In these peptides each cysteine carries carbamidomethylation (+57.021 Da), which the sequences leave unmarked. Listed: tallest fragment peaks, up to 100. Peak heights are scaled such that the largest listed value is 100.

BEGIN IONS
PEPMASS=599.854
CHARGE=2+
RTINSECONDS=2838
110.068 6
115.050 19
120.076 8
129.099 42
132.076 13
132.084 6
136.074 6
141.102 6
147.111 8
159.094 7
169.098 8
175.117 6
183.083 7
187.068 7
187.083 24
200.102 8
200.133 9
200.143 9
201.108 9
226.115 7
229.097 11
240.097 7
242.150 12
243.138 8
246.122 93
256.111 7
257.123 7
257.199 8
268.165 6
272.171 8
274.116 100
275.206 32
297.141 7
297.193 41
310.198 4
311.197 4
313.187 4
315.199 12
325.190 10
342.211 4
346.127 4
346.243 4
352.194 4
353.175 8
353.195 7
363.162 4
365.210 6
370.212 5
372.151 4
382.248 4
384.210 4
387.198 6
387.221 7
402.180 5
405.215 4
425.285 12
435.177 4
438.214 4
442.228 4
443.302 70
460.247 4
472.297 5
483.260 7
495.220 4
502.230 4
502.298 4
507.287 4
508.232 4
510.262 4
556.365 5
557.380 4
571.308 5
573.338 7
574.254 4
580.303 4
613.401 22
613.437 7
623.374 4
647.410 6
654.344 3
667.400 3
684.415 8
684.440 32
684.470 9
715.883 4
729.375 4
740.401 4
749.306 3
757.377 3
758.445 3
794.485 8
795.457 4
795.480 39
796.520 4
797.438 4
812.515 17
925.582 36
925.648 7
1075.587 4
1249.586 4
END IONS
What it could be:
- SWIQAGLPAKK, probability 99%
Elemental formula: C56H91N15O14 | Monoisotopic mass: 1197.6870 Da | Cleavages seen: 8 of 10 | Neutral mass: 1197.693 Da | Order not fixed by the main ion series: S1-W2, G6-L7
Assigned peaks: internal PA-CO (141.102); y1 (147.111); Imm-W (159.094); internal PA (169.098); internal QA (200.102); internal IQ (242.150); a2 (246.122); b2-H2O (256.111); internal QAG (257.123); internal GLP (268.165); b2 (274.116); y2 (275.206); internal PAK (297.193); internal IQA (313.187); y3 (346.243); b3 (387.198); y4-H2O (425.285); y4 (443.302); y6 (613.401); y7 (684.440); y8-NH3 (795.480); y8 (812.515); y9 (925.582)

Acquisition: Species of origin: Arabidopsis thaliana. The proteins underwent trypsin digestion.